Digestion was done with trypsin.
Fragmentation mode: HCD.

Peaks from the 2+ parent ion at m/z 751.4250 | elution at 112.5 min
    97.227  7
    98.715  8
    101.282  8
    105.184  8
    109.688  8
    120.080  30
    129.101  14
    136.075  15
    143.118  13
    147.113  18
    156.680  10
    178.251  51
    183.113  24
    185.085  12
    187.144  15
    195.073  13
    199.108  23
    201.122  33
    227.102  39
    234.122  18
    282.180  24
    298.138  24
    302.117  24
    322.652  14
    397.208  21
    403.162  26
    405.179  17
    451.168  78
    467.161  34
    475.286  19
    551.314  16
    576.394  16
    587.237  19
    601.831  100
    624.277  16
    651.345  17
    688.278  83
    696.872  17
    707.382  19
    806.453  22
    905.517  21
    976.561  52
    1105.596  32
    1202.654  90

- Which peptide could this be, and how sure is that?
  ISVPEAVVNWLFK (prob. 99%)

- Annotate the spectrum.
  - y1, 147.113
- y5, 707.382
- y6, 806.453
- y7, 905.517
- y8, 976.561
- y9, 1105.596
- y10, 1202.654
- y10++, 601.831
- b2, 201.122
- y1-H2O, 129.101
- b2-H2O, 183.113
- b3-H2O, 282.180
- internal PEA, 298.138
- internal VPEA, 397.208
- F immonium, 120.080